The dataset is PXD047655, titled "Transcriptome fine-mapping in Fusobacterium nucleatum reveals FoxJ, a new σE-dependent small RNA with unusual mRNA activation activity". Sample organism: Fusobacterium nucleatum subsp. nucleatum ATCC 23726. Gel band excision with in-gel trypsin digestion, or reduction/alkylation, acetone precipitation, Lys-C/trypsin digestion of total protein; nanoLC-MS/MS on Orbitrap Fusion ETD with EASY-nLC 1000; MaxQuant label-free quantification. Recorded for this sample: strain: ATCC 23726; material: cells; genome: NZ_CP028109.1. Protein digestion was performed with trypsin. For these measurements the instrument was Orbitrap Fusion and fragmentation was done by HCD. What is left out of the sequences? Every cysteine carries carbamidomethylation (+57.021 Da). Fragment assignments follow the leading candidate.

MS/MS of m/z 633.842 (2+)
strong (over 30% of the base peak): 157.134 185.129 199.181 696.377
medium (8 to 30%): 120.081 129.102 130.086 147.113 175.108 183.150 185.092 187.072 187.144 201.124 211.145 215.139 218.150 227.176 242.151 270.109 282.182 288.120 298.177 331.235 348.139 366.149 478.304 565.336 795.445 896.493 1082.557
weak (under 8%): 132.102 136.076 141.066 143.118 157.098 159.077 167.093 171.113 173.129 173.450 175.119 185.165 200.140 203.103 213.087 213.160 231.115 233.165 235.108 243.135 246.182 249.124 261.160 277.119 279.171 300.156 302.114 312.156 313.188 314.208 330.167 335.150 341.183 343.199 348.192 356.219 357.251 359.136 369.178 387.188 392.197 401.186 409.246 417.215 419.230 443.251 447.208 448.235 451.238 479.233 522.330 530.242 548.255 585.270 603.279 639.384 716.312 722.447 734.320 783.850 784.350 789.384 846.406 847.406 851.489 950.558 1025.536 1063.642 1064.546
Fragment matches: 147.113 -> y1; 218.150 -> y2; 331.235 -> y3; 478.304 -> y4; 565.336 -> y5; 696.377 -> y6; 795.445 -> y7; 896.493 -> y8; 1025.536 -> y9; 1082.557 -> y10; 185.129 -> b2; 242.151 -> b3; 789.384 -> b8; 129.102 -> y1-H2O; 130.086 -> y1-NH3; 200.140 -> y2-H2O; 201.124 -> y2-NH3; 314.208 -> y3-NH3; 1064.546 -> y10-H2O; 157.134 -> a2; 143.118 -> int. LG-CO; 159.077 -> int. GE-CO; 171.113 -> int. LG; 187.072 -> int. GE; 231.115 -> int. VM; 233.165 -> int. FI-CO; 235.108 -> int. SF; 261.160 -> int. FI; 270.109 -> int. GET-H2O; 288.120 -> int. GET; 300.156 -> int. LGE; 312.156 -> int. ETV-H2O; 330.167 -> int. ETV; 348.139 -> int. MSF-H2O; 348.192 -> int. SFI; 366.149 -> int. MSF; 387.188 -> int. GETV; 419.230 -> int. SFIA; 479.233 -> int. MSFI; 120.081 -> F immonium
Sequence: ALGETVMSFIAK, 99%
Modified residues: none
Formula: C57H95N13O17S
Calculated monoisotopic mass: 1265.6690 Da
Matched intensity: 57%
Bonds covered: 10 of 11
Protein's organism: Fusobacterium nucleatum
Precursor neutral mass: 1265.669 Da
Residues the ladder does not order: A1-L2